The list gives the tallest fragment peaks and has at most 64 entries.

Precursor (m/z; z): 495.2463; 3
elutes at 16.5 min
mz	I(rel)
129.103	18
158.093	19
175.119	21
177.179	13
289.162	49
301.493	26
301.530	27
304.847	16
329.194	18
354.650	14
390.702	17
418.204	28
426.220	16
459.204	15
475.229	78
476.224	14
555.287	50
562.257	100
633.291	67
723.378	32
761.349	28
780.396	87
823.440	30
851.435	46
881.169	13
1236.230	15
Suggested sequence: ATRPEPAGAASGE[+57.0215]GR - fair, 65%
Marked peaks: 158.093 y1-NH3 | 175.119 y1 | 329.194 b3 | 390.702 b8^2 | 418.204 y3 | 426.220 b9^2 | 475.229 y4 | 555.287 b5 | 562.257 y5 | 633.291 y6 | 723.378 b7 | 761.349 y8 | 780.396 b8 | 823.440 a9 | 851.435 b9

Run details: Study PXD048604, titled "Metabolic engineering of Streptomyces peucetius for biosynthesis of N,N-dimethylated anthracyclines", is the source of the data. Derived from Streptomyces peucetius subsp. caesius. Proteolysis was carried out with trypsin. Mass spectrometer Q Exactive HF, fragmentation HCD.